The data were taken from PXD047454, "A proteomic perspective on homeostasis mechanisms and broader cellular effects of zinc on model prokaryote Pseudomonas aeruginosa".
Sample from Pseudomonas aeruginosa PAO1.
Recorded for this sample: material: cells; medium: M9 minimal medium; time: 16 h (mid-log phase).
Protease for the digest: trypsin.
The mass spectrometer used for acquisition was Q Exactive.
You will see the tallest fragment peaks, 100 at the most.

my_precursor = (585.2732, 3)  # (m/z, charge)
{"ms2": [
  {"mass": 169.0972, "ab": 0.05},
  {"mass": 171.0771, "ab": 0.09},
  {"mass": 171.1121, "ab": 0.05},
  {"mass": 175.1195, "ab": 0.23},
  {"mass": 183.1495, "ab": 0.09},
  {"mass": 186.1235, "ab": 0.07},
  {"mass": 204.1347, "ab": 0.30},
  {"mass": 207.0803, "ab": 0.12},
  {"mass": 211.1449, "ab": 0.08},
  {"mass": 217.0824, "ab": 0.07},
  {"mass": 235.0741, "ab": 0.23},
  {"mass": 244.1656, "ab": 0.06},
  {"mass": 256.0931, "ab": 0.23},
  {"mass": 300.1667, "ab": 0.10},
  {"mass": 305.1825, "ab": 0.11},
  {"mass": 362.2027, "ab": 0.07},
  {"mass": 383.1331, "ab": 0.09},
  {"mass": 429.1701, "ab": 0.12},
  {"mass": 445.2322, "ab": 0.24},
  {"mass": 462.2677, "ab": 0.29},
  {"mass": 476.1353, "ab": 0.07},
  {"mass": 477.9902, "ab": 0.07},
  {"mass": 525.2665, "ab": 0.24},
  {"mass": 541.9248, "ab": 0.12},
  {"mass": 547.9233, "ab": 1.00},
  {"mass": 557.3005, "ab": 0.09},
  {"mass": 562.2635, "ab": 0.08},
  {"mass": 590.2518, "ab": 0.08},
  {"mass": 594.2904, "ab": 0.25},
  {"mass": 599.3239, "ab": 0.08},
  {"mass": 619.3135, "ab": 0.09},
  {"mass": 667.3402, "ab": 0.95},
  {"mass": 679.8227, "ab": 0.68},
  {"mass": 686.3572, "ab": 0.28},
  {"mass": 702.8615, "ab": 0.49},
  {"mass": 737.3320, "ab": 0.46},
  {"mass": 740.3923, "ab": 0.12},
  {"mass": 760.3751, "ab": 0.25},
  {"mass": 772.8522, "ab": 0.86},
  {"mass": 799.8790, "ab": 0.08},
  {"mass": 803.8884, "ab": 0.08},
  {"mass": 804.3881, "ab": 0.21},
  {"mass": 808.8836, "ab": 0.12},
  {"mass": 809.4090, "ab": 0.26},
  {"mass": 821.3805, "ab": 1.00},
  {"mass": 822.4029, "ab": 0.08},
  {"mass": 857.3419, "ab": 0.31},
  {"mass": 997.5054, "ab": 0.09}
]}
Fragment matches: 204.1347 is y2, 305.1825 is y3, 362.2027 is y4, 525.2665 is y5, 667.3402 is y12++, 702.8615 is y13++, 760.3751 is y14++, 803.8884 is y15++, 235.0741 is b2, 186.1235 is y2-H2O, 171.0771 is b2-CH4SO, 207.0803 is a2
Putative peptide: M[Oxidation]SDAPLREPSEYGTGK
Assignment confidence: very high, 99%
Modified residues: oxidation on M1
Elemental formula: C73H116N20O28S
Theoretical neutral mass: 1752.7989 Da
Precursor mass error: -0.6 ppm
Bond coverage: 8 of 15
Protein match: ATP-dependent RNA helicase RhlE (rhlE, Q9I689)
Position in protein: 579-594
Species: Pseudomonas aeruginosa
Order taken from the database: P5-E11, G15-K16